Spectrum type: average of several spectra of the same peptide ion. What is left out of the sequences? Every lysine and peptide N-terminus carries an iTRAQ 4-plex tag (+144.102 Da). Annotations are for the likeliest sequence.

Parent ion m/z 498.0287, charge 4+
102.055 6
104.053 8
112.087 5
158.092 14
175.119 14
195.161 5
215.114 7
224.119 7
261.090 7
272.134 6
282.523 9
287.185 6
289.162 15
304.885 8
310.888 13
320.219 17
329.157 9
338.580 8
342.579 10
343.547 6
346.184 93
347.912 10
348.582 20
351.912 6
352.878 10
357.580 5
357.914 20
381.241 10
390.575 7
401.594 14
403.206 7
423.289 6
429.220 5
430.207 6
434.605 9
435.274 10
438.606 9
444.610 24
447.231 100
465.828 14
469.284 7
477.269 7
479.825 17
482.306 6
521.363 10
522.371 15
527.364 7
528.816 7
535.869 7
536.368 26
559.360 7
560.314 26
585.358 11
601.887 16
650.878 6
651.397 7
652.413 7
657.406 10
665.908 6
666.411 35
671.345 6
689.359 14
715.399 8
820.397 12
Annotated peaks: 175.119 [y1 +R], 289.162 [y3 +GG], 346.184 [y4 +G], 447.231 [y5 +T], 224.119 [y5^2], 560.314 [y6 +L], 689.359 [y7 +E], 820.397 [y8 +M], 671.345 [b3 +KSS(ph)], 528.816 [b5^2 +KL], 352.878 [b5^3], 585.358 [b6^2 +I], 390.575 [b6^3], 650.878 [b7^2 +M], 715.399 [b8^2 +E], 477.269 [b8^3], 158.092 [y1-NH3], 215.114 [y2-NH3], 272.134 [y3-NH3], 329.157 [y4-NH3], 429.220 [y5-H2O], 430.207 [y5-NH3], 287.185 [b3-H3PO4^2], 423.289 [b4-H3PO4^2], 479.825 [b5-H3PO4^2], 536.368 [b6-H3PO4^2], 601.887 [b7-H3PO4^2], 666.411 [b8-H3PO4^2], 261.090 [internal-ME], 102.055 [imm E], 104.053 [imm M], 112.087 [imm R-NH3]
Sequences that fit:
* KSS(ph)KLIMELTGGGR | 50%
* KS(ph)SKLIMELTGGGR | 45%
The fragments leave the site open.
From protein: Myozenin-1 (Myoz1, Q9JK37)
Species: Mus musculus

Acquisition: The sample was obtained from Mus musculus. Fragmentation | HCD.